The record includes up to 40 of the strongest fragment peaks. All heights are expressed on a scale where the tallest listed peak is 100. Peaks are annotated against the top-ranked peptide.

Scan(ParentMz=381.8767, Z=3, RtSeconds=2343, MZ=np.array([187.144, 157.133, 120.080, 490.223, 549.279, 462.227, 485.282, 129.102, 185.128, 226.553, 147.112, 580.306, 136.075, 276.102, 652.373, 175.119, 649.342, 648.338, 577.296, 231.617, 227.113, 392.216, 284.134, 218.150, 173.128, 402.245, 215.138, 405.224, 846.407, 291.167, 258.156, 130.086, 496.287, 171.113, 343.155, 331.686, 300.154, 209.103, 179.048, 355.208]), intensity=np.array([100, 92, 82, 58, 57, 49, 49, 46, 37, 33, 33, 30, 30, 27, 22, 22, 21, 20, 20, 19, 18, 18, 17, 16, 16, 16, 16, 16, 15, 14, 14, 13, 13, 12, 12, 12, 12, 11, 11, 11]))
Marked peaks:
147.112 → y1
291.167 → y3
392.216 → y4
258.156 → b2
405.224 → b3
129.102 → y1-H2O
130.086 → y1-NH3
120.080 → immonium F
Best hit: TRFISFTGSK
Chance of being right: 80%

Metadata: Sampled organism(s): Fervidobacterium pennivorans DSM 9078. Experimental condition: strain: DSM 9078; genome: CP003260. Enzyme used for proteolysis: trypsin. Spectra from Orbitrap Exploris 480.